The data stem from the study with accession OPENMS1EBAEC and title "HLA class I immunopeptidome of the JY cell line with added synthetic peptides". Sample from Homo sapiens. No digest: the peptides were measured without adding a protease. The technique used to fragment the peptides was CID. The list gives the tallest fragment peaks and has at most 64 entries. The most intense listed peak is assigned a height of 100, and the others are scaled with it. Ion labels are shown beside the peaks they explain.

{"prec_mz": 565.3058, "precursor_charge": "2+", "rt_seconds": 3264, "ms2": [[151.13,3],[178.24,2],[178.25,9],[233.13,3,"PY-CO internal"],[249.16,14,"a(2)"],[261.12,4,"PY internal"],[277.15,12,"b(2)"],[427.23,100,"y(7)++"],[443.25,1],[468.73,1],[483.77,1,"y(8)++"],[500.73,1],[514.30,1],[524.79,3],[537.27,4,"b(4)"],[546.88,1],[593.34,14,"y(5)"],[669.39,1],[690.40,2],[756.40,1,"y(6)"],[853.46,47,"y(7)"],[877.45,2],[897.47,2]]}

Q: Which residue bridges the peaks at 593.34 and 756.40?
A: Gap 163.06: tyrosine (Y), residue mass 163.06.

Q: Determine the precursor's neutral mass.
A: 1128.597 Da, calculated as (m/z − 1.00728) × 2.

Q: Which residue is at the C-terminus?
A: Valine (V).

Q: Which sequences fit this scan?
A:
1) YLPYPIHQV - confident

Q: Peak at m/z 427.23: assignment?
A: The peak at m/z 427.23 belongs to y(7)++, i.e. the last 7 residues (PYPIHQV), charge 2+.